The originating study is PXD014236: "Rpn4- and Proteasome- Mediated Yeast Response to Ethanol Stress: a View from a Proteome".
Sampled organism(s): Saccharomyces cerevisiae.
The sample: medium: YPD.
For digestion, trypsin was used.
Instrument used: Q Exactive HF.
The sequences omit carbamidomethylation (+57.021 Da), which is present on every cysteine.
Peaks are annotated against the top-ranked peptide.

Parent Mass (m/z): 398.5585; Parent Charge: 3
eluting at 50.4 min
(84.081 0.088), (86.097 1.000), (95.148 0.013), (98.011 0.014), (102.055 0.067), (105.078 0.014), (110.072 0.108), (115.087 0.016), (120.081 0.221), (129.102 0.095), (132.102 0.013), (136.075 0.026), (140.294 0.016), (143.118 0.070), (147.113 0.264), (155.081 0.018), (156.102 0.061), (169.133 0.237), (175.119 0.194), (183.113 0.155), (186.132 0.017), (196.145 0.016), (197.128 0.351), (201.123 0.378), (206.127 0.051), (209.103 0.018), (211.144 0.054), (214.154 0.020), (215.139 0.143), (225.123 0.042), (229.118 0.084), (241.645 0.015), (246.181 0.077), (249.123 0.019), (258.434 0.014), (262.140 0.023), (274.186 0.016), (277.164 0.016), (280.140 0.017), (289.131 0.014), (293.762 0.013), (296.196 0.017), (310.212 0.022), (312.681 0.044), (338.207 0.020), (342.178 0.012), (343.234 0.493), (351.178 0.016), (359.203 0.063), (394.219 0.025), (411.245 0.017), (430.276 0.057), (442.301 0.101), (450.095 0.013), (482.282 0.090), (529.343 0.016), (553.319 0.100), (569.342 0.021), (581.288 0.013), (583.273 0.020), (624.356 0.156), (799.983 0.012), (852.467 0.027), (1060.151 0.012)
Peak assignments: immonium L/I (86.097) | a1 (102.055) | immonium H (110.072) | y1 (175.119) | a2 (201.123) | y3++ (206.127) | int(AH) (209.103) | b2 (229.118) | y4++ (241.645) | y2 (274.186) | y5++ (277.164) | int(AAH) (280.140) | y6++ (312.681) | int(AAAH) (351.178) | y3-NH3 (394.219) | y3 (411.245) | y4 (482.282) | y5 (553.319) | y6 (624.356) | y8 (852.467)
Matches:
1. EVLDIAAAHVR: 0.99
Mods: none
Monoisotopic mass: 1192.6564 Da
Intensity explained: 45%
Cleavages seen: 8 of 10
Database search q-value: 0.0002
Source protein: Methionine aminopeptidase 1 (MAP1, Q01662)
Protein positions: 147-157
Precursor neutral mass: 1192.654 Da
Stretches of unproven order: E1-V2, D4-I5